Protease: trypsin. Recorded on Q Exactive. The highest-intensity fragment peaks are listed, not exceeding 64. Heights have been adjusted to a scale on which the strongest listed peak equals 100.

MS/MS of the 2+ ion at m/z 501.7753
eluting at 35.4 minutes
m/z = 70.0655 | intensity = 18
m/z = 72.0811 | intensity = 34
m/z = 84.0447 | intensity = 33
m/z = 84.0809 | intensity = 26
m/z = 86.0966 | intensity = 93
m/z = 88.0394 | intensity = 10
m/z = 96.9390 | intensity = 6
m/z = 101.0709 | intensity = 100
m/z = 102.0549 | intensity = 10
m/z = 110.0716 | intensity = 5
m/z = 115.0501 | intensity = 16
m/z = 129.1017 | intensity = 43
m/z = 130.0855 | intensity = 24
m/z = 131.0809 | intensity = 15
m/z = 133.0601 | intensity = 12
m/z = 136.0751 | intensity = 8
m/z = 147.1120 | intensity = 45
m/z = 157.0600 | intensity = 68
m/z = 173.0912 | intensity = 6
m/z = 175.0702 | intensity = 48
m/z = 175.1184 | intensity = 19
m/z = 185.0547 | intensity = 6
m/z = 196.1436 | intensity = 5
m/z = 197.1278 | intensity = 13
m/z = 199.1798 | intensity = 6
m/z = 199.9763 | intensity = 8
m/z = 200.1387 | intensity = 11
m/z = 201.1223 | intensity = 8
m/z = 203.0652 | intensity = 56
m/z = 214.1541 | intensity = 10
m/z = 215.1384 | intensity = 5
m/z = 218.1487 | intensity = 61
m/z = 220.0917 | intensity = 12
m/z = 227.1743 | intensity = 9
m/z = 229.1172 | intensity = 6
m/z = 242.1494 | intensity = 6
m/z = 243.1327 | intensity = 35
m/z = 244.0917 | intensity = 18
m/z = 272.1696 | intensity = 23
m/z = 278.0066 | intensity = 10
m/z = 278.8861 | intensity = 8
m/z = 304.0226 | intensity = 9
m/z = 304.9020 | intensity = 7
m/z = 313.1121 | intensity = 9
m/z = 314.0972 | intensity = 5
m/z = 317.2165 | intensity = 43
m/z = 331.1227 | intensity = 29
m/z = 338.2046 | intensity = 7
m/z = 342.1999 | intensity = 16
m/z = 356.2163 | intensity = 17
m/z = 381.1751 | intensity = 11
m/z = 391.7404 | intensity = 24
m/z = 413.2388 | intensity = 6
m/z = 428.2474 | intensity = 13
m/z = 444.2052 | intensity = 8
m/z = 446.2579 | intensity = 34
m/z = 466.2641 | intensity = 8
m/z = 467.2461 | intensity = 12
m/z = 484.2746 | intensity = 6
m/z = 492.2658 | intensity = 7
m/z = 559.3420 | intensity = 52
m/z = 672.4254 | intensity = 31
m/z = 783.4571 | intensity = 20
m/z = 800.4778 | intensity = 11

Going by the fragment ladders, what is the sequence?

The precursor sits at m/z 501.7753 with charge 2+, so the neutral mass is 1001.536 Da.

The y ions, taken from the C-terminus, build up from water plus a proton (19.018):
y1 147.1120: +128.0942 = K
y2 218.1487: +71.0367 = A
y3 317.2165: +99.0678 = V
y4 446.2579: +129.0414 = E
y5 559.3420: +113.0841 = L/I
y6 672.4254: +113.0834 = L/I
y7 800.4778: +128.0524 = Q
Between the last y ion and the whole peptide (MH+): 202.07 = a gap that may be A + M, or C + V, or D + S (this step gives no order)

b series, N-terminal residue first, counted from a proton (1.007):
b2 203.0652: +202.0579 = a gap that may be A + M, or C + V, or D + S (this step gives no order)
b3 331.1227: +128.0575 = Q
b4 444.2052: +113.0825 = L/I

Sequence with mass gaps: {202.0579}QLLEVAK. L = Leu or Ile.

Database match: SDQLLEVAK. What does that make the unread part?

Gap 202.0579 -> SD (202.059)
Total: 1001.539 Da calculated, 1001.536 Da from the precursor.

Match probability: 0.99
Fragment assignments: 72.0811 (imm V); 84.0447 (imm E-H2O); 84.0809 (imm K-NH3); 86.0966 (imm L/I); 88.0394 (imm D); 101.0709 (imm Q); 102.0549 (imm E); 129.1017 (y1-H2O); 130.0855 (y1-NH3); 147.1120 (y1); 175.0702 (a2); 185.0547 (b2-H2O); 199.1798 (internal-LL-CO); 200.1387 (y2-H2O); 201.1223 (y2-NH3); 203.0652 (b2); 214.1541 (internal-QL-CO); 215.1384 (internal-LE-CO); 218.1487 (y2); 227.1743 (internal-LL); 229.1172 (internal-EV); 242.1494 (internal-QL); 243.1327 (internal-LE); 244.0917 (internal-DQ); 313.1121 (b3-H2O); 314.0972 (b3-NH3); 317.2165 (y3); 331.1227 (b3); 338.2046 (internal-LLE-H2O); 342.1999 (internal-LEV); 356.2163 (internal-LLE); 391.7404 (y7-H2O 2+); 413.2388 (internal-LEVA); 428.2474 (y4-H2O); 444.2052 (b4); 446.2579 (y4); 484.2746 (internal-QLLE); 559.3420 (y5); 672.4254 (y6); 783.4571 (y7-NH3); 800.4778 (y7)